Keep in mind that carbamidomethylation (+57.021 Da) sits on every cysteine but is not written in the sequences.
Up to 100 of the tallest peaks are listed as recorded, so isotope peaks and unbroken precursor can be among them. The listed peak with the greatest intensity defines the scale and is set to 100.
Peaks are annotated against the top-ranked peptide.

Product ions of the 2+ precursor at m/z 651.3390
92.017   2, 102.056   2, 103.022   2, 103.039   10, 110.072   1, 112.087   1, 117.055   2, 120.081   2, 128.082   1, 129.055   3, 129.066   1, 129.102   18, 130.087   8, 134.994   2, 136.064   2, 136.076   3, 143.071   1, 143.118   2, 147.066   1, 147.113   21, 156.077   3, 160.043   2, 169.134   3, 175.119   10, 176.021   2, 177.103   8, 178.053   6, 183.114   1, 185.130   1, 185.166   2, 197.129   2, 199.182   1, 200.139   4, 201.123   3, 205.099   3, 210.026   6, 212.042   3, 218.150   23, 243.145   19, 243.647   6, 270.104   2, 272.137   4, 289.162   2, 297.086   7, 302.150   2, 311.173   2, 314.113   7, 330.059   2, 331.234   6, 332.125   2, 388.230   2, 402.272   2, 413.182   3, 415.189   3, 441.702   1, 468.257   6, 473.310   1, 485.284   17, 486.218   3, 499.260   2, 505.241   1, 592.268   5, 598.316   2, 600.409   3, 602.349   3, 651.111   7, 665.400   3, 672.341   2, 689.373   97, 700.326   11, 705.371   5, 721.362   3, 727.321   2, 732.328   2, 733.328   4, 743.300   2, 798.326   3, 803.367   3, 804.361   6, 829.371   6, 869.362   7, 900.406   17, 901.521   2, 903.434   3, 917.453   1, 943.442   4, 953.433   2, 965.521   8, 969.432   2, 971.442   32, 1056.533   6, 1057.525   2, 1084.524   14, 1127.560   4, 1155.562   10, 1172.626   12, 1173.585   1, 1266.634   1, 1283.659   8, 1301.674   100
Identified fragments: 147.11 -> y1, 218.15 -> y2, 331.23 -> y3, 402.27 -> y4, 473.31 -> y5, 602.35 -> y6, 917.45 -> y9, 1172.63 -> y11, 700.33 -> b6, 829.37 -> b7, 415.19 -> b7(2+), 900.41 -> b8, 971.44 -> b9, 486.22 -> b9(2+), 1084.52 -> b10, 1155.56 -> b11, 129.10 -> y1-H2O, 130.09 -> y1-NH3, 200.14 -> y2-H2O, 1056.53 -> y10-NH3, 441.70 -> b8-H2O(2+), 953.43 -> b9-H2O, 102.06 -> a1, 201.12 -> a2, 943.44 -> a9, 1301.67 -> prec, 112.09 -> Imm-R-NH3
Peptide call: EVRAEDEAALAK
Est. probability: 99%
Formula: C54H92N16O21
Monoisotopic mass: 1300.6623 Da
Error: +0.9 ppm
Matched intensity: 47%
Bond coverage: 8 of 11
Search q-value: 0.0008
Neutral mass: 1300.663 Da
Termini: one end was not made by the enzyme
Order taken from the database: V2-R3, A4-D6

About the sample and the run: Organisms in this study: Chlamydomonas reinhardtii and Saccharomyces cerevisiae. Sample details: material: cell lysate; medium: full medium with 2% glucose; extract: GFP-Trap co-immunoprecipitation, on-bead tryptic digest. Enzymatic digestion was performed using trypsin. Acquisition instrument: Q Exactive HF. Fragment peaks have been charge-reduced to 1+ wherever their charge could be determined.